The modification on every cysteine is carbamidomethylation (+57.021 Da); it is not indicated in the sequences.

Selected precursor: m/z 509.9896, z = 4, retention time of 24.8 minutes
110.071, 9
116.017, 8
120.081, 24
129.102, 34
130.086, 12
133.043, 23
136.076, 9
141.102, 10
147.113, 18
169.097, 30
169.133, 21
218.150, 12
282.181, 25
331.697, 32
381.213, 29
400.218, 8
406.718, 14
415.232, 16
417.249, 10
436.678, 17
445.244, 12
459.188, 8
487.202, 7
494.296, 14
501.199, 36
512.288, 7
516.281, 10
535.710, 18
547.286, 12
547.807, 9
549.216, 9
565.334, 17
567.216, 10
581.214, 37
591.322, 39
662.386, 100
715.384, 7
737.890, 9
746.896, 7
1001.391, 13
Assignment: KHNNCM(ox)AECLTPAIYAK (confidence 99%)
Monoisotopic mass: 2035.9278 Da; Bond coverage: 9 of 16; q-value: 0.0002; Protein: Creatine kinase S-type, mitochondrial (CKMT2, P17540); Position in protein: 59-75; Organism: Homo sapiens; Residues whose order the peaks leave open: K1-A7, L10-T11
Fragment matches: 147.113 [y1+], 218.150 [y2+], 381.213 [y3+], 494.296 [y4+], 565.334 [y5+], 662.386 [y6+], 331.697 [y6++], 436.678 [b7++], 1001.391 [b8+], 501.199 [b8++], 581.214 [b9++], 459.188 [b11+++], 129.102 [y1-H2O+], 130.086 [y1-NH3+], 141.102 [internal PA-CO], 169.097 [internal PA], 282.181 [internal PAI], 445.244 [internal PAIY], 516.281 [internal PAIYA], 110.071 [imm H], 133.043 [imm C(cam)], 136.076 [imm Y]

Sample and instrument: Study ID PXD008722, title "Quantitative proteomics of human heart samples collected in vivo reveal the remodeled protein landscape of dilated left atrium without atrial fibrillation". organism=Homo sapiens. Sample details: material: right atrium biopsy; clinical group: mitral valve regurgitation; fraction: 9. enzyme=trypsin. Acquisition details: instrument Q Exactive, fragmentation HCD.